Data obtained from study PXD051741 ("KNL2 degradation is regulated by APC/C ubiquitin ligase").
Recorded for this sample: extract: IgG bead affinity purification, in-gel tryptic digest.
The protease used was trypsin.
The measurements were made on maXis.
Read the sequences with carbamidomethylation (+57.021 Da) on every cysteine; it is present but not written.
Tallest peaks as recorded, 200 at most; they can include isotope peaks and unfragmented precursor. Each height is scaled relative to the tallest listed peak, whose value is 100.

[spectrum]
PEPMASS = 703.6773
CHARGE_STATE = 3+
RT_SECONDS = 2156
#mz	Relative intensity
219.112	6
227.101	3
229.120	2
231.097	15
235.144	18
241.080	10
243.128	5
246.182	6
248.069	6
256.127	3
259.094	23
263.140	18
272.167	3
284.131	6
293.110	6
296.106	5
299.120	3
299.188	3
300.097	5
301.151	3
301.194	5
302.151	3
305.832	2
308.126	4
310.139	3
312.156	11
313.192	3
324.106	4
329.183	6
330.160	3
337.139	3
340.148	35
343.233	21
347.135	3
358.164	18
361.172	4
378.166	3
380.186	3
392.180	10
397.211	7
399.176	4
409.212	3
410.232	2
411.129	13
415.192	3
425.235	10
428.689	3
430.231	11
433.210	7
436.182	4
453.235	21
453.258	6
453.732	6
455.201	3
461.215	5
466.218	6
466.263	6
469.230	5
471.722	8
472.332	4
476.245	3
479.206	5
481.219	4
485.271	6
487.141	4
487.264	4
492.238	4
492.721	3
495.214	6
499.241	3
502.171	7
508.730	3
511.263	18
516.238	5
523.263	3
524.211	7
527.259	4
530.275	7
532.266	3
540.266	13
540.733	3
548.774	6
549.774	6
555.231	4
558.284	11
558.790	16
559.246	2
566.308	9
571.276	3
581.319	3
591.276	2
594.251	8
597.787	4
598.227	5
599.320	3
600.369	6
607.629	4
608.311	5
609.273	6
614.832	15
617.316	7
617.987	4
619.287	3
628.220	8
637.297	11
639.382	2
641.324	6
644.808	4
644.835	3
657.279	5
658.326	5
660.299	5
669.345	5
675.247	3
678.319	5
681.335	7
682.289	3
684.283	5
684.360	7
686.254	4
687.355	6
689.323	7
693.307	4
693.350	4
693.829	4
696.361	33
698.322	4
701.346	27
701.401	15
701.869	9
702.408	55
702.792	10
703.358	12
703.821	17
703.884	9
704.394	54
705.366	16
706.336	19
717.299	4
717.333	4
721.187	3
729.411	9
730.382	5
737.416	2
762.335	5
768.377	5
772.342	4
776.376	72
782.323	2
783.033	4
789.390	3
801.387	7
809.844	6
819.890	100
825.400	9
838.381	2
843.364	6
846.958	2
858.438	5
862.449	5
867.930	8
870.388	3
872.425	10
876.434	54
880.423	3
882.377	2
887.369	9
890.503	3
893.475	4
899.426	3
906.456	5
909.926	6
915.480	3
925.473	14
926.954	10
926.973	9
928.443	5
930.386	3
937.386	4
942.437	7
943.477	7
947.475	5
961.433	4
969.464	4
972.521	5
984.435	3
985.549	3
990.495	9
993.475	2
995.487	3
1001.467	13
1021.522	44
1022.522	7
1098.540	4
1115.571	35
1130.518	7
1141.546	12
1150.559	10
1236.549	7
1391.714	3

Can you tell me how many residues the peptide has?
Residues: 18.

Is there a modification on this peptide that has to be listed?
No modification to report.

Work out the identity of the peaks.
y2 = 246.182; y3 = 343.233; y5 = 600.369; y6 = 729.411; y10 = 1115.571; y11 2+ = 614.832; y12 = 1391.714; y12 2+ = 696.361; y13 2+ = 776.376; y14 2+ = 819.890; y15 2+ = 876.434; y17 2+ = 990.495; b2 = 259.094; b3 = 358.164; b5 = 558.284; y10-NH3 = 1098.540; y12-H2O 2+ = 687.355; y15-NH3 2+ = 867.930; b2-H2O = 241.080; b3-H2O = 340.148; b4-H2O = 453.235; b5-H2O = 540.266; a2 = 231.097; a3 = 330.160; int EV = 229.120; int SC = 248.069

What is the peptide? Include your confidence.
EEVLSCYIGSNQEEKPVK
P(correct): 0.99
Other contenders: n/a

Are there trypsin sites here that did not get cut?
No missed cleavages.

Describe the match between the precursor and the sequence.
The calculated m/z comes out at 703.6771, for an error of +0.2 ppm.